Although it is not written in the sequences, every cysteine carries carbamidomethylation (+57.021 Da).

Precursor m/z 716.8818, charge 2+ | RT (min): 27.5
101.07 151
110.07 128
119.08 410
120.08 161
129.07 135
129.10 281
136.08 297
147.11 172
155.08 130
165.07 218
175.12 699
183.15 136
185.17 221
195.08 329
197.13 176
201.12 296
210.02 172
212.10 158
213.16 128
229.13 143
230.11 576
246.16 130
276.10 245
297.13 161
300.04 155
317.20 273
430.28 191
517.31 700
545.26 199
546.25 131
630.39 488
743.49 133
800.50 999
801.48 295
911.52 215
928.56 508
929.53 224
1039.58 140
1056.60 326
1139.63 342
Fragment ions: 175.12 y1 +R; 246.16 y2 +A; 317.20 y3 +A; 430.28 y4 +I; 517.31 y5 +S; 630.39 y6 +I; 800.50 y8 +GL; 928.56 y9 +Q; 1056.60 y10 +Q; 230.11 b2 +TQ; 229.13 y2-17; 911.52 y9-17; 1039.58 y10-17; 212.10 b2-18; 201.12 int(IS); 276.10 int(QM[+15.9949]); 101.07 immonium Q
Sequence: TQM[+15.9949]QQGLISIAAR [99%]
Modified residues: oxidation on M3
Error: -0.9 ppm
Share of listed intensity explained: 57%
Bond coverage: 10 of 12
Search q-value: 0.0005
Observed mass: 1431.749 Da
Residues the ladder does not order: T1-Q2, G6-L7

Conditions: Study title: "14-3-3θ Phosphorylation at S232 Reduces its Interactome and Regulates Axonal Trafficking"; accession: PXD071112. The sample comes from Mus musculus. Sample conditions: material: cerebral cortex; genotype: 14-3-3θ S232A knock-in; sex: male; time: 3 months of age; extract: anti-14-3-3θ immunoprecipitation. The sample was digested using trypsin. Note that the data were acquired on LTQ Orbitrap Velos with HCD fragmentation.